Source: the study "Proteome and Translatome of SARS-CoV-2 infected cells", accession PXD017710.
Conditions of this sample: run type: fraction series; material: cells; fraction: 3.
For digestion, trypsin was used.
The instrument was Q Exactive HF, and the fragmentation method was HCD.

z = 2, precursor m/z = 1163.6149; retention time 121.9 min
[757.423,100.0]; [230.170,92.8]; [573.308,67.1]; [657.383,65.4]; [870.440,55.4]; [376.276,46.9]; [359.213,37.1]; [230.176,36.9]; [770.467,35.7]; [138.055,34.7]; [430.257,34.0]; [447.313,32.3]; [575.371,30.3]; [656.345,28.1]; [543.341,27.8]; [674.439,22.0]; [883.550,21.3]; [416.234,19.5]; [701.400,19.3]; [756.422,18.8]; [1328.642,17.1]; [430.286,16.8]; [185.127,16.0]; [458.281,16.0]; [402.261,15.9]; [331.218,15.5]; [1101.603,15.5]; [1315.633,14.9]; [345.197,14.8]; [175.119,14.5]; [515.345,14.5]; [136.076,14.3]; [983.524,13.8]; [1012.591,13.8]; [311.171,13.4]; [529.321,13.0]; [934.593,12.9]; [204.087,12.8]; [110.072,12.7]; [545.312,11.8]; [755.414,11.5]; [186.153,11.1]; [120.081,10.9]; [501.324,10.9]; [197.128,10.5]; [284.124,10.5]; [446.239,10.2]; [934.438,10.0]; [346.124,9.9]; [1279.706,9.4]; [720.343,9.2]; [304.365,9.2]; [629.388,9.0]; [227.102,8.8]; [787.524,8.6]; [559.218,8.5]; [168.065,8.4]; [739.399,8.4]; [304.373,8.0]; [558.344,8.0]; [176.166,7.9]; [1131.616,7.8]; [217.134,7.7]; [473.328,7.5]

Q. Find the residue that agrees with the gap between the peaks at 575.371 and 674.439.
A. Observed difference: 99.068. Matching residue: valine (V). Residue mass: 99.068.

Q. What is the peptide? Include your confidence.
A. [+229.1629]-EVDM[+15.9949]VDITEDFLVQAK[+229.1629], 0.99

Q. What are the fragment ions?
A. 120.081 is immonium F | 230.170 is cleaved tag | 331.218 is a1 | 346.124 is internal TED | 359.213 is b1 | 376.276 is y1 | 430.286 is a2 | 447.313 is y2 | 458.281 is b2 | 545.312 is a3 | 558.344 is y3-NH3 | 573.308 is b3 | 575.371 is y3 | 656.345 is b4-CH4SO | 674.439 is y4 | 720.343 is b4 | 755.414 is b5-CH4SO | 787.524 is y5 | 870.440 is b6-CH4SO | 934.438 is b6 | 934.593 is y6 | 983.524 is b7-CH4SO | 1131.616 is parent-CH4SO++ | 1279.706 is y9 | 1328.642 is b10-CH4SO